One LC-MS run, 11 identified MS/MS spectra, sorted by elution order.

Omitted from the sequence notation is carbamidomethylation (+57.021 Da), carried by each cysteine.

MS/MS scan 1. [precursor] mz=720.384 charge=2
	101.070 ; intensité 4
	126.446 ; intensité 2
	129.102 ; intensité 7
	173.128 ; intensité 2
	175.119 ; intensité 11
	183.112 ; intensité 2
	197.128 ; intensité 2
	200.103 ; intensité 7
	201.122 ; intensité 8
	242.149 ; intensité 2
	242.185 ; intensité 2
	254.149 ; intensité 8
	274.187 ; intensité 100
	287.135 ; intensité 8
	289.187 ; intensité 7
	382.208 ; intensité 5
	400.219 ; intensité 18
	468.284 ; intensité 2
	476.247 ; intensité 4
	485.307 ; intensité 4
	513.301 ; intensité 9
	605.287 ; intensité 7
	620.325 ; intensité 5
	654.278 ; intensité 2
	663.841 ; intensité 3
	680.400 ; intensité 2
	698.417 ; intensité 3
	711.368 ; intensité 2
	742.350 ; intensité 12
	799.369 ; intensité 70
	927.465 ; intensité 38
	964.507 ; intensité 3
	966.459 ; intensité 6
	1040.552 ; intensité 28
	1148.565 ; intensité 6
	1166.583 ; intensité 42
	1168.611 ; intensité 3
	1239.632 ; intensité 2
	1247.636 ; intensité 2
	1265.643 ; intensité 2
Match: LSAQLKGHESDVR
P(correct): 99%
PTMs: none; Monoisotopic mass: 1438.7528 Da; Matched intensity: 94%; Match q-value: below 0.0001; From protein: Uncharacterized protein (SMACR_01567, A0A8S9A1I9); Order not shown by the fragments: S10-D11
What each peak is:
175.12 → y1 +R
274.19 → y2 +V
476.25 → y4 +SD
605.29 → y5 +E
742.35 → y6 +H
799.37 → y7 +G
927.47 → y8 +K
1040.55 → y9 +L
1168.61 → y10 +Q
1239.63 → y11 +A
620.33 → y11 2+
663.84 → y12 2+ +S
201.12 → b2 +LS
400.22 → b4 +AQ
513.30 → b5 +L
698.42 → b7 +KG
964.51 → b9 +HE
1166.58 → b11 +SD
1265.64 → b12 +V
183.11 → b2-H2O
254.15 → b3-H2O
382.21 → b4-H2O
680.40 → b7-H2O
1148.57 → b11-H2O
1247.64 → b12-H2O
173.13 → a2
485.31 → a5
711.37 → parent-H2O 2+
200.10 → internal AQ
242.15 → internal QL
242.19 → internal LK
287.14 → internal SAQ
101.07 → immonium Q

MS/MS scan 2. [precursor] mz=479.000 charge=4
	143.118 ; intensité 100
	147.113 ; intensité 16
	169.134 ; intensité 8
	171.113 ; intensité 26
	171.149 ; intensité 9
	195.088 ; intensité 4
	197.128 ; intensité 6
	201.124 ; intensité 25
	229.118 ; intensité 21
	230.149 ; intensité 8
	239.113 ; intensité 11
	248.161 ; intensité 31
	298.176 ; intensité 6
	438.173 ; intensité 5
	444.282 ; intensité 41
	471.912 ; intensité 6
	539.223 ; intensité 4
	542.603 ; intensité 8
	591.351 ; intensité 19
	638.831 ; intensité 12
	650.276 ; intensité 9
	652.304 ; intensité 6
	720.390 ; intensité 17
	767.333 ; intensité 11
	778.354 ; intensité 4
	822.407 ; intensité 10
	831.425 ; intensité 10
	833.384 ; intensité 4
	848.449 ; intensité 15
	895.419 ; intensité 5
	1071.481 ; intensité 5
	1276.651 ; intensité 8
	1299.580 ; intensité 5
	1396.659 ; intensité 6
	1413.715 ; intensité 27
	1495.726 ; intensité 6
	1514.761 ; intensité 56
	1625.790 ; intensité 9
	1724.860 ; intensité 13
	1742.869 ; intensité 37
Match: AVVETHGQDKQEFPVTK
P(correct): 99%
PTMs: none; Monoisotopic mass: 1911.9690 Da; Matched intensity: 87%; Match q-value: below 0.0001; From protein: Protein-serine/threonine kinase (SMACR_06751, A0A8S8ZSG7); Order not shown by the fragments: A1-V2, V3-E4, G7-Q8, D9-K10, P14-V15
What each peak is:
147.11 → y1 +K
248.16 → y2 +T
444.28 → y4 +PV
591.35 → y5 +F
720.39 → y6 +E
848.45 → y7 +Q
1276.65 → y11
638.83 → y11 2+
1413.72 → y12 +H
471.91 → y12 3+
1514.76 → y13 +T
1742.87 → y15 +VE
171.11 → b2 +AV
822.41 → b8
230.15 → y2-H2O
831.43 → y7-NH3
1625.79 → y14-H2O
1724.86 → y15-H2O
143.12 → a2
169.13 → internal PV-CO
195.09 → internal HG
197.13 → internal PV
201.12 → internal VT
229.12 → internal VE
239.11 → internal TH
298.18 → internal PVT
438.17 → internal HGQD

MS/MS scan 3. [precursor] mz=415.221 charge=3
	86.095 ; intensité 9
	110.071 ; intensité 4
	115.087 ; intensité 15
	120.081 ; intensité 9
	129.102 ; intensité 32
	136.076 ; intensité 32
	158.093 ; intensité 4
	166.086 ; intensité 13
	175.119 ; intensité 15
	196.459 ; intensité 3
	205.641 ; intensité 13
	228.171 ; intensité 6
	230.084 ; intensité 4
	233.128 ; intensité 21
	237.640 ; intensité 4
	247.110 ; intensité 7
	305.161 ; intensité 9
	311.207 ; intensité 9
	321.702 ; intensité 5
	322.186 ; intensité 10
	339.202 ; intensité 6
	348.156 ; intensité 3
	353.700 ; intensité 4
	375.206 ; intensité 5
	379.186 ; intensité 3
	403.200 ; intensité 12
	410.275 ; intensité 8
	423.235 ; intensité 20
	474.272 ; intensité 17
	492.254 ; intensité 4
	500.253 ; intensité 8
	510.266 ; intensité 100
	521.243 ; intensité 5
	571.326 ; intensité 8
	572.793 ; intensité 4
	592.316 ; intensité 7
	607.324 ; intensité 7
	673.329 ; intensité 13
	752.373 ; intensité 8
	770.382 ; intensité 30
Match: VKVM(ox)PYSTFR
P(correct): 98%
PTMs: oxidation on M4; Monoisotopic mass: 1242.6431 Da; Matched intensity: 63%; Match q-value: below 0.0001; From protein: DNA-directed RNA polymerase subunit (SMACR_05005, A0A8S9A4X7); Order not shown by the fragments: V3-M4
What each peak is:
175.12 → y1 +R
322.19 → y2 +F
423.24 → y3 +T
510.27 → y4 +S
673.33 → y5 +Y
770.38 → y6 +P
572.79 → y9 2+ +KVM(ox)
228.17 → b2 +VK
474.27 → b4 +VM(ox)
237.64 → b4 2+
571.33 → b5 +P
158.09 → y1-NH3
305.16 → y2-NH3
492.25 → y4-H2O
752.37 → y6-H2O
410.28 → b4-CH4SO
247.11 → internal VM(ox)
348.16 → internal PYS
375.21 → internal KVM(ox)
120.08 → immonium F
136.08 → immonium Y

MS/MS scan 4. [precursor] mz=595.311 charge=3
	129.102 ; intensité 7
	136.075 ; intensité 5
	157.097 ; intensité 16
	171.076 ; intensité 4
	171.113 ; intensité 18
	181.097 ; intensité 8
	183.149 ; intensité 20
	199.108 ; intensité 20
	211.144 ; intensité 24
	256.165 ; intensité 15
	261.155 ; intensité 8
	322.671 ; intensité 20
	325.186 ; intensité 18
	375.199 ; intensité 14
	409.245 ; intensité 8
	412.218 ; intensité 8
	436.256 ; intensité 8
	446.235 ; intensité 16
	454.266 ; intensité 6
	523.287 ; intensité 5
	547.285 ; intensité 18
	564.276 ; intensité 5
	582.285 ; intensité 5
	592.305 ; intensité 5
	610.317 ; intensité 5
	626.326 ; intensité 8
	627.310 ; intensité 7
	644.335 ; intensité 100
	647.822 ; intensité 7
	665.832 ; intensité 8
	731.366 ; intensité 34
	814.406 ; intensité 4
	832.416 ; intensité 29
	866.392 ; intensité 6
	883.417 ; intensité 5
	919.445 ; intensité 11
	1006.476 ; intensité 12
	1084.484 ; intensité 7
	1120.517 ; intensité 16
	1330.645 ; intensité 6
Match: VGVPTPINSSTSPTANGGK
P(correct): 99%
PTMs: none; Monoisotopic mass: 1782.9112 Da; Matched intensity: 90%; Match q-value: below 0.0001; From protein: Protein phosphatase PP2A regulatory subunit B (SMACR_04241, A0A8S8ZUE0); Order not shown by the fragments: V1-G2, P4-T5, P6-I7, G17-K19
What each peak is:
261.16 → y3 +GGK
375.20 → y4 +N
446.24 → y5 +A
547.29 → y6 +T
644.34 → y7 +P
322.67 → y7 2+
731.37 → y8 +S
832.42 → y9 +T
919.45 → y10 +S
1006.48 → y11 +S
1120.52 → y12 +N
1330.65 → y14 +PI
665.83 → y14 2+
157.10 → b2 +VG
256.17 → b3 +V
454.27 → b5 +PT
626.33 → y7-H2O
627.31 → y7-NH3
436.26 → b5-H2O
129.10 → a2
171.11 → internal PT-CO
181.10 → internal PT-H2O
183.15 → internal PI-CO
199.11 → internal PT
211.14 → internal PI
325.19 → internal PIN
409.25 → internal PTPI
412.22 → internal PINS
523.29 → internal PTPIN
610.32 → internal PTPINS

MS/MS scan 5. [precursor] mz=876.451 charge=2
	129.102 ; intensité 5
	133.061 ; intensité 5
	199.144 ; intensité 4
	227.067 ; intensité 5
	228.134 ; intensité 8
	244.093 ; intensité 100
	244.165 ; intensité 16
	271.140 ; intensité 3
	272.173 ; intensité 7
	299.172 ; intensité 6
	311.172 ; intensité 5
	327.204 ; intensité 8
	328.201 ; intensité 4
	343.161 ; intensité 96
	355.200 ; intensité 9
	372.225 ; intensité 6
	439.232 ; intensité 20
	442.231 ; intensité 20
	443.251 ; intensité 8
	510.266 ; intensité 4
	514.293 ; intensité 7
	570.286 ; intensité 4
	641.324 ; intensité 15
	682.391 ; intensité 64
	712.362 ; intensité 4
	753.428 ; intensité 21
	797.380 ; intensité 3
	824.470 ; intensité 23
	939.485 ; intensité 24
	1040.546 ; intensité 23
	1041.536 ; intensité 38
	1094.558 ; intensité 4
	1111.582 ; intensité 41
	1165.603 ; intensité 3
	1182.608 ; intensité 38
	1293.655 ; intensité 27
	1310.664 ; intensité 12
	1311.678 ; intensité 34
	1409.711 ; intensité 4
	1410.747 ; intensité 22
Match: DQVVQAATDAAPAAAQPK
P(correct): 99%
PTMs: none; Monoisotopic mass: 1750.8850 Da; Matched intensity: 83%; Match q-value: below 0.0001; From protein: tRNA-binding domain-containing protein (SMACR_01042, A0A8S8ZTN3); Order not shown by the fragments: D1-Q2, P12-A13, P17-K18
What each peak is:
244.17 → y2 +PK
372.23 → y3 +Q
514.29 → y5 +AA
682.39 → y7 +PA
753.43 → y8 +A
824.47 → y9 +A
939.49 → y10 +D
1040.55 → y11 +T
1111.58 → y12 +A
1182.61 → y13 +A
1310.66 → y14 +Q
1409.71 → y15 +V
244.09 → b2 +DQ
343.16 → b3 +V
442.23 → b4 +V
570.29 → b5 +Q
641.32 → b6 +A
712.36 → b7 +A
129.10 → y1-H2O
355.20 → y3-NH3
1094.56 → y12-NH3
1165.60 → y13-NH3
1293.66 → y14-NH3
227.07 → b2-NH3
199.14 → internal VV
228.13 → internal QV
271.14 → internal QAA
299.17 → internal VQA
311.17 → internal AAPA
327.20 → internal QVV
439.23 → internal PAAAQ

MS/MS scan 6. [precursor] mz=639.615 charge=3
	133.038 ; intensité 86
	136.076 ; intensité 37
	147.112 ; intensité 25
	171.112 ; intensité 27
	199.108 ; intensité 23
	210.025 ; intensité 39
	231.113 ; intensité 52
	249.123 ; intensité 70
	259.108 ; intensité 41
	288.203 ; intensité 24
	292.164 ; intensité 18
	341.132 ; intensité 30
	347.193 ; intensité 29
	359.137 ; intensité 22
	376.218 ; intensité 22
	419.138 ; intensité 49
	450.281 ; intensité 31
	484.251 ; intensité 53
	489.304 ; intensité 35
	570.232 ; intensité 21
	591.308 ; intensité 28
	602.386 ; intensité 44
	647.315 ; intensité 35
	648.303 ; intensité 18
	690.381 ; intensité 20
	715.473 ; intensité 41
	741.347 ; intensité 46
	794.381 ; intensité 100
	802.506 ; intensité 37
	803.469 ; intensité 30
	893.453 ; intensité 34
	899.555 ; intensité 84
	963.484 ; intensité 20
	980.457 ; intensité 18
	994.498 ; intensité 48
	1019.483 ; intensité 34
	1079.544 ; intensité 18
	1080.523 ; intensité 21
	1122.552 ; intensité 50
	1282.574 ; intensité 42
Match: EFCPTCGATVFYHAEK
P(correct): 99%
PTMs: only the fixed ones; Monoisotopic mass: 1915.8233 Da; Matched intensity: 46%; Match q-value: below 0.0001; From protein: CENP-V/GFA domain-containing protein (SMACR_06832, A0A8S8ZPA1); Order not shown by the fragments: E1-T5, G7-A8, A14-E15
What each peak is:
147.11 → y1 +K
347.19 → y3 +AE
484.25 → y4 +H
647.32 → y5 +Y
794.38 → y6 +F
893.45 → y7 +V
994.50 → y8 +T
1122.55 → y10 +GA
1282.57 → y11 +C
259.11 → b2-H2O
419.14 → b3-H2O
249.12 → a2
171.11 → internal PT-CO
199.11 → internal PT
359.14 → internal CPT
136.08 → immonium Y
Likely co-fragmented peptide: YKPQDATTNPSLILAASK/3 at m/z 640.01, with b2 292.16, y4 376.22, y5 489.30, y6 602.39, y7 715.47, y8 802.51, y9 899.56, b9 1019.48

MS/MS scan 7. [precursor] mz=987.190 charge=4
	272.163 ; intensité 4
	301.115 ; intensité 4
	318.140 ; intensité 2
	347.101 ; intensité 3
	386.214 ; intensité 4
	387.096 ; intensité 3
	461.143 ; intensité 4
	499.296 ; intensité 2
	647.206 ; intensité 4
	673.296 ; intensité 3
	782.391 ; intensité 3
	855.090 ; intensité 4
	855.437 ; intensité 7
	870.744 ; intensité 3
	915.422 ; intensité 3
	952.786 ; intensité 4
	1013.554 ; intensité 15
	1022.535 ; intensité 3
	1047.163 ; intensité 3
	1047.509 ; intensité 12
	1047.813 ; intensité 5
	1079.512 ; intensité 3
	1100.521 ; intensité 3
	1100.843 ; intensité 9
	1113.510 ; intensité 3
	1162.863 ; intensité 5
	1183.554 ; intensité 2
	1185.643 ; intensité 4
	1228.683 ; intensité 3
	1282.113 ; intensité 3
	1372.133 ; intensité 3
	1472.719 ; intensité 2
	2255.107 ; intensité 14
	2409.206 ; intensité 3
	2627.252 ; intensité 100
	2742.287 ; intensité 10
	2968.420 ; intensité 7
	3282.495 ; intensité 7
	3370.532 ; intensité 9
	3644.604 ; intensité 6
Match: GDQCDACGNLLDPM(ox)QPDKNAAGEDESKGTGWLINPR
P(correct): 90%
PTMs: oxidation on M14; Monoisotopic mass: 3944.7364 Da; Matched intensity: 67%; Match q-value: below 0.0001; From protein: methionine--tRNA ligase (SMACR_05195, A0A8S8ZUZ7); Order not shown by the fragments: G1-Q3, G8-N9, P13-Q15, D17-E25, S26-K27, G28-L32, N34-R36
What each peak is:
386.21 → y3 +NPR
499.30 → y4 +I
1013.55 → y9
1228.68 → y11 +SK
1079.51 → y20 2+
2255.11 → y21 +P
2627.25 → y24 +PM(ox)Q
2742.29 → y25 +D
2968.42 → y27 +LL
1047.16 → y29 3+ +GN
1100.52 → y30 3+ +C
3370.53 → y31 +A
301.12 → b3 +GDQ
461.14 → b4 +C
647.21 → b6 +DA
1183.55 → y22-NH3 2+
3282.50 → y30-NH3
347.10 → internal CDA

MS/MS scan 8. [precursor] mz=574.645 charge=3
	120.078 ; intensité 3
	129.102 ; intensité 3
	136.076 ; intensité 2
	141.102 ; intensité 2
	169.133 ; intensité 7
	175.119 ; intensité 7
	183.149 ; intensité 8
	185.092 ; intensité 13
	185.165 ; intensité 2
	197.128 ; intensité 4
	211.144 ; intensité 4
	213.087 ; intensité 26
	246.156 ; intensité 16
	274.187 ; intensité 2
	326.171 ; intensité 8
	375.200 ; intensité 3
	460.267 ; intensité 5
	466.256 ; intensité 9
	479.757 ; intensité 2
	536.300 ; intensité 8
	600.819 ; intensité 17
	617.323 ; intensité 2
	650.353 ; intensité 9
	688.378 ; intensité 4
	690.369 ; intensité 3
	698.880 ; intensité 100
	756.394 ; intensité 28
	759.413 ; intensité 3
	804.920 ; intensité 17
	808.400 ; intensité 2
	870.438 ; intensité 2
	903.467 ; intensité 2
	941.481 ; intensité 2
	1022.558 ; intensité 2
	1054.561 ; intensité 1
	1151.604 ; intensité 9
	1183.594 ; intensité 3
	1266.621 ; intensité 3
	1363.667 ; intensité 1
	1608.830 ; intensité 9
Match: LPDPVELANRLEEAR
P(correct): 99%
PTMs: none; Monoisotopic mass: 1720.9108 Da; Matched intensity: 86%; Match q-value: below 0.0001; From protein: GAT domain-containing protein (SMACR_05377, A0A8S8ZJ66); Order not shown by the fragments: A8-R10, L11-E12
What each peak is:
175.12 → y1 +R
246.16 → y2 +A
375.20 → y3 +E
617.32 → y5 +LE
479.76 → y8 2+ +ANR
536.30 → y9 2+ +L
600.82 → y10 2+ +E
650.35 → y11 2+ +V
698.88 → y12 2+ +P
466.26 → y12 3+
756.39 → y13 2+ +D
1608.83 → y14 +P
804.92 → y14 2+
211.14 → b2 +LP
326.17 → b3 +D
870.44 → y7-NH3
941.48 → y8-NH3
1054.56 → y9-NH3
690.37 → y12-NH3 2+
183.15 → a2
169.13 → internal PV-CO
185.09 → internal PD-CO
197.13 → internal PV
213.09 → internal PD
Likely co-fragmented peptide: VKLDFDTGSADLWVR/3 at m/z 574.63, with y2 274.19, y3 460.27, y5 688.38, y6 759.41, y8 903.47

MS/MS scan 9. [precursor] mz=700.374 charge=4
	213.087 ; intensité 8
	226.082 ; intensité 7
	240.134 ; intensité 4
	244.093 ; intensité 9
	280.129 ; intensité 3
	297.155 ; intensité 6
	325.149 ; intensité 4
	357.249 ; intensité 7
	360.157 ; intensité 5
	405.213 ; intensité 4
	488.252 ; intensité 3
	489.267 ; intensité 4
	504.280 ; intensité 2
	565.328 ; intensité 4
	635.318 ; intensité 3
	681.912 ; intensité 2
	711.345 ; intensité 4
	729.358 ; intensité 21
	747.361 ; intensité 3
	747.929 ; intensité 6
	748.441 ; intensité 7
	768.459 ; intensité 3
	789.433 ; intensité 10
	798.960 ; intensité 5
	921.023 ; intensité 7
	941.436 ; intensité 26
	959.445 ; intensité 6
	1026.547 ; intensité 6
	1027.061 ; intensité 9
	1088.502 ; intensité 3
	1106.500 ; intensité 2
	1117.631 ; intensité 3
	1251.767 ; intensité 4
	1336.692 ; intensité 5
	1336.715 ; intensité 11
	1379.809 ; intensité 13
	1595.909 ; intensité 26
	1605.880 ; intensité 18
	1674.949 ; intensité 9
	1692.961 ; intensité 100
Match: ENVEKFPDFPTDQTIIRPLSNPIK
P(correct): 90%
PTMs: none; Monoisotopic mass: 2797.4650 Da; Matched intensity: 70%; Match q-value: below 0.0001; From protein: dihydroxy-acid dehydratase (SMACR_02748, A0A8S9A2C2); Order not shown by the fragments: E1-N2, V3-F6, P7-D8, D12-Q13, T14-R17, P18-N21, P22-K24
What each peak is:
357.25 → y3 +PIK
768.46 → y7
1251.77 → y11
747.93 → y13 2+ +DQ
1595.91 → y14 +T
1692.96 → y15 +P
1026.55 → y18 2+ +PDF
244.09 → b2 +EN
747.36 → b6
959.45 → b8 +PD
1106.50 → b9 +F
681.91 → y12-NH3 2+
1674.95 → y15-H2O
226.08 → b2-H2O
325.15 → b3-H2O
729.36 → b6-H2O
941.44 → b8-H2O
1088.50 → b9-H2O
213.09 → internal PD
360.16 → internal FPD
405.21 → internal EKF
488.25 → internal KFPD
504.28 → internal VEKF

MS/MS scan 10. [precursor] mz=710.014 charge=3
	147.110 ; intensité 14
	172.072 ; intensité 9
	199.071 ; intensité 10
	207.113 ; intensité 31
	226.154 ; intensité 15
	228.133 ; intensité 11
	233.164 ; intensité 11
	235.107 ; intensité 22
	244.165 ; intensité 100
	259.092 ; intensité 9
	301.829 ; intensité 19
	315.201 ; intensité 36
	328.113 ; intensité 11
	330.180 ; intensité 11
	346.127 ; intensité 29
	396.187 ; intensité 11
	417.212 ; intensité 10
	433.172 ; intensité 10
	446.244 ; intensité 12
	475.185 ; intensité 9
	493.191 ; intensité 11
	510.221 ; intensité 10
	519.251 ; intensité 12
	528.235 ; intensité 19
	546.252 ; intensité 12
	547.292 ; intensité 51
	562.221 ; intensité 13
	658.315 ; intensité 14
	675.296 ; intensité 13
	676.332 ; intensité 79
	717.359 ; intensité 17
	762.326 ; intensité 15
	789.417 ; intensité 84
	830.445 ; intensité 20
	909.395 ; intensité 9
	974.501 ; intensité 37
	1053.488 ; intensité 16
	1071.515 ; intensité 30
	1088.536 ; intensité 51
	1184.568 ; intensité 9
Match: FSEESLSFLNGQLETMAPK
P(correct): 99%
PTMs: none; Monoisotopic mass: 2127.0194 Da; Matched intensity: 75%; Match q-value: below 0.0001; From protein: SET domain-containing protein (SMACR_08107, A0A8S8ZB36); Order not shown by the fragments: F1-S2, S5-L9, G11-Q12
What each peak is:
147.11 → y1 +K
244.17 → y2 +P
315.20 → y3 +A
446.24 → y4 +M
547.29 → y5 +T
676.33 → y6 +E
789.42 → y7 +L
974.50 → y9 +GQ
1088.54 → y10 +N
235.11 → b2 +FS
493.19 → b4 +EE
226.15 → y2-H2O
658.32 → y6-H2O
1071.52 → y10-NH3
475.19 → b4-H2O
562.22 → b5-H2O
675.30 → b6-H2O
762.33 → b7-H2O
909.40 → b8-H2O
207.11 → a2
172.07 → internal NG
228.13 → internal LN
259.09 → internal EE
433.17 → internal ETMA

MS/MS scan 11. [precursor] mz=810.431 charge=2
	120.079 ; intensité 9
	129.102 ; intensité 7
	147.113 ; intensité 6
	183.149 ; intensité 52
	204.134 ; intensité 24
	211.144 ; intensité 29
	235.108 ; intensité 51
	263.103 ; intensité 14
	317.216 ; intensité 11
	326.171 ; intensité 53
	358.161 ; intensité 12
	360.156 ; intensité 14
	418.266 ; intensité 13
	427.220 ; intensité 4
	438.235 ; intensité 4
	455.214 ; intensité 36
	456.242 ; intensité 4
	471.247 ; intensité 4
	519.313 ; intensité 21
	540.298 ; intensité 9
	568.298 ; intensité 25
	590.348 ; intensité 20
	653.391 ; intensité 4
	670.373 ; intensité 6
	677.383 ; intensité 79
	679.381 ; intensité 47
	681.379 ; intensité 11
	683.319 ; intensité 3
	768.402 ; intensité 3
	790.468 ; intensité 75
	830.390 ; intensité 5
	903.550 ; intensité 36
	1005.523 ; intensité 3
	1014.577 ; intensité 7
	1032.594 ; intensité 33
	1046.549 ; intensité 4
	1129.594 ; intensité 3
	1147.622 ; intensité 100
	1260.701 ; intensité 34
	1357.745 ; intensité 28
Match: DFPLDELLSATTLGK
P(correct): 99%
PTMs: none; Monoisotopic mass: 1618.8454 Da; Matched intensity: 96%; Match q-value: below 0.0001; From protein: Dynein heavy chain, cytoplasmic (SMACR_00761, A0A8S9A2I0); Order not shown by the fragments: D1-F2
What each peak is:
147.11 → y1 +K
204.13 → y2 +G
317.22 → y3 +L
418.27 → y4 +T
519.31 → y5 +T
590.35 → y6 +A
677.38 → y7 +S
790.47 → y8 +L
903.55 → y9 +L
1032.59 → y10 +E
1147.62 → y11 +D
1260.70 → y12 +L
1357.75 → y13 +P
679.38 → y13 2+
263.10 → b2 +DF
360.16 → b3 +P
830.39 → b7
129.10 → y1-H2O
1014.58 → y10-H2O
1129.59 → y11-H2O
670.37 → y13-H2O 2+
235.11 → a2
183.15 → internal PL-CO
211.14 → internal PL
326.17 → internal PLD
358.16 → internal LDE
455.21 → internal PLDE
471.25 → internal LDEL
568.30 → internal PLDEL
681.38 → internal PLDELL
120.08 → immonium F

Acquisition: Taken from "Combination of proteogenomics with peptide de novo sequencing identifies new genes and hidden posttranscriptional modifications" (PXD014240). The origin of the sample is Sordaria macrospora. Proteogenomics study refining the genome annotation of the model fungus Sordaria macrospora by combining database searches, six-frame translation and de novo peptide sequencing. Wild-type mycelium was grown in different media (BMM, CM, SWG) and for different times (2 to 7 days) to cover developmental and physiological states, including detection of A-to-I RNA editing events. Recorded for this sample: strain: R19027 (wild type); genotype: wild type; genome: PRJNA391581; material: mycelium; time: 7 days; medium: BMM liquid medium; method: trypsin digestion, pH 8. Digest: trypsin.